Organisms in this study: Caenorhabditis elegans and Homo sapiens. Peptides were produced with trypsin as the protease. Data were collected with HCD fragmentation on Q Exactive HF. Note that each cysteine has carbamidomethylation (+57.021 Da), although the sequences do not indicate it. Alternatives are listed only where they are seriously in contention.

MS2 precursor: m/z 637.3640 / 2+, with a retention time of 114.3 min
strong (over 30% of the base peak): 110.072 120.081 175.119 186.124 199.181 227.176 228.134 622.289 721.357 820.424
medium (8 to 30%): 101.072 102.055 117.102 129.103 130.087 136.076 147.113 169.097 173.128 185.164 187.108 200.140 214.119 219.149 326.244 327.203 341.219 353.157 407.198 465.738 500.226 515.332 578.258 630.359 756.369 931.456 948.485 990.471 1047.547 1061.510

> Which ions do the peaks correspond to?
- 147.113: y1 +K
- 407.198: y3 +ME
- 622.289: y5 +SQ
- 721.357: y6 +V
- 820.424: y7 +V
- 948.485: y8 +Q
- 1047.547: y9 +V
- 227.176: b2 +LL
- 326.244: b3 +V
- 129.103: y1-H2O
- 130.087: y1-NH3
- 931.456: y8-NH3
- 465.738: y8-H2O++
- 199.181: a2
- 169.097: VS-H2O internal
- 187.108: VS internal
- 200.140: VQ-CO internal
- 228.134: VQ internal
- 327.203: VQV internal
- 341.219: LVQ internal
- 101.072: imm. Q
- 102.055: imm. E

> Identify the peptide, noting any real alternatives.
* LLVQVVSQMEK - 99%

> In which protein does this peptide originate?
Vitellogenin-1 (vit-1, P55155, Caenorhabditis elegans), residues 595 to 605; the same sequence is also encoded elsewhere (other genes: 1).

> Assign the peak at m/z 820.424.
The ion observed at m/z 820.424 is y7. It represents the last 7 residues (VVSQMEK), charge 1+.

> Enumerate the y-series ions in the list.
y1, y3, y5, y6, y7, y8 and y9.